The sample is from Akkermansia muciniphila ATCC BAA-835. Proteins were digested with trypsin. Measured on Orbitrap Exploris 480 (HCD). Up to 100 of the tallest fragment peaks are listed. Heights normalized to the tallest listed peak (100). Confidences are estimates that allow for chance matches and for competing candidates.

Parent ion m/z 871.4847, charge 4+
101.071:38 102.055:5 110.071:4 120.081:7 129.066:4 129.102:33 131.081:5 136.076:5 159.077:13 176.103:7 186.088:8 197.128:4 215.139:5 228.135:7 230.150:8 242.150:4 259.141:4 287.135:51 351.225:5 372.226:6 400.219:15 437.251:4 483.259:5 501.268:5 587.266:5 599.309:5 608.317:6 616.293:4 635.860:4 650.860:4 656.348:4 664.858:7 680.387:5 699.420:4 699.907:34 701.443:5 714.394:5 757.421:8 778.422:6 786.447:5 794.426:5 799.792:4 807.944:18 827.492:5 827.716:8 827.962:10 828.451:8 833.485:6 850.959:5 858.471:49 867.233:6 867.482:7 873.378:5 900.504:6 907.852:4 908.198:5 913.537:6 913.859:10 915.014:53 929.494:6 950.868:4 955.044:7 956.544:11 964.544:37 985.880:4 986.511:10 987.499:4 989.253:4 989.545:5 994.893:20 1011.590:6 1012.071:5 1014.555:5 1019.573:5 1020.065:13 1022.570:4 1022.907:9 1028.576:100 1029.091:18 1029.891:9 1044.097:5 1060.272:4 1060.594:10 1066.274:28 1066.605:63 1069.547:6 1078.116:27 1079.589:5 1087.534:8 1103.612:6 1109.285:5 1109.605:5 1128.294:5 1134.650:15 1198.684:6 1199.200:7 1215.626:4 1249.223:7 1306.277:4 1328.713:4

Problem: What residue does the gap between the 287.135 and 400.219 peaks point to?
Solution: The gap comes to 113.084. The residue that fits is leucine or isoleucine (L/I), residue mass 113.084.

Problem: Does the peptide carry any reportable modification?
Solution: No.

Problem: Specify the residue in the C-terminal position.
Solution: Residue: lysine (K).

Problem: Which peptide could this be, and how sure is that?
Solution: TGQLTDEQLTKIVQVITTDGILIEGDLRREK, 0.99

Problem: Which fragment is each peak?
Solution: 101.071 (immonium Q) | 102.055 (immonium E) | 129.102 (y1-H2O+) | 131.081 (a2+) | 159.077 (b2+) | 186.088 (GQ internal) | 197.128 (LT-H2O internal) | 215.139 (LT internal) | 228.135 (VQ internal) | 230.150 (TK internal) | 242.150 (QL internal) | 259.141 (a3+) | 287.135 (b3+) | 351.225 (y5++) | 372.226 (a4+) | 400.219 (b4+) | 437.251 (y7++) | 483.259 (b5-H2O+) | 501.268 (b5+) | 599.309 (b11-H2O++) | 608.317 (b11++) | 616.293 (b6+) | 656.348 (b12-NH3++) | 664.858 (b12++) | 699.907 (y12++) | 701.443 (y5+) | 714.394 (b13++) | 757.421 (y13++) | 778.422 (b14++) | 807.944 (y14++) | 827.962 (b15++) | 858.471 (y15++) | 867.233 (p-NH3++++) | 867.482 (p-NH3++++ 13C) | 913.537 (y24+++) | 915.014 (y16++) | 956.544 (y25+++) | 964.544 (y17++) | 994.893 (y26+++) | 1019.573 (y18-H2O++) | 1020.065 (y18-NH3++) | 1028.576 (y18++) | 1066.274 (y28+++) | 1066.605 (y28+++ 13C) | 1078.116 (y19++) | 1087.534 (b10+) | 1134.650 (y20++) | 1215.626 (b11+) | 1249.223 (y22++) | 1328.713 (b12+)

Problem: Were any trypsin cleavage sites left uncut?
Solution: Missed sites: 3, after K11, R28 and R29.